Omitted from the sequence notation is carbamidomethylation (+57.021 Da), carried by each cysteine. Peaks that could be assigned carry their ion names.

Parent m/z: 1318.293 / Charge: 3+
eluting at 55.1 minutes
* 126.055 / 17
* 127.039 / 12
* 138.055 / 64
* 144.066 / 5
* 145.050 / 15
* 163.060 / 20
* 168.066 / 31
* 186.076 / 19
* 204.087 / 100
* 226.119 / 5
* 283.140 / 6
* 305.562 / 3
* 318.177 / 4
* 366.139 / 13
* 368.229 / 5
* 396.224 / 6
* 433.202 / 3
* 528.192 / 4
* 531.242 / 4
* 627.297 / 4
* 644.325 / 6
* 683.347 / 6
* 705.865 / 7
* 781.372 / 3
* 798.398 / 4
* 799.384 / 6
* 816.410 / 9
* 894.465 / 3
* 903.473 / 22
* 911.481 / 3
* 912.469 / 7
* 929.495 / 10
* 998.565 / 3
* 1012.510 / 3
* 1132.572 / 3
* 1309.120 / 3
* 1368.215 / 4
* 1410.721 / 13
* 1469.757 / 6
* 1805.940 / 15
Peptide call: no peptide assigned
Measured neutral mass: 3951.857 Da

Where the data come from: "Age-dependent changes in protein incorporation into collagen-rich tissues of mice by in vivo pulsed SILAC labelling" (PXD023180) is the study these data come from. The analysed material came from Mus musculus. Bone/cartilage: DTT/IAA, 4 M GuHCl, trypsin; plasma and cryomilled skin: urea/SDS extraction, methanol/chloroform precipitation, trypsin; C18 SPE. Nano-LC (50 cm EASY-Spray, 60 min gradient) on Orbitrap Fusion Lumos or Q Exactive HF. Proteins were subjected to digestion with trypsin. Ion dissociation was performed by HCD.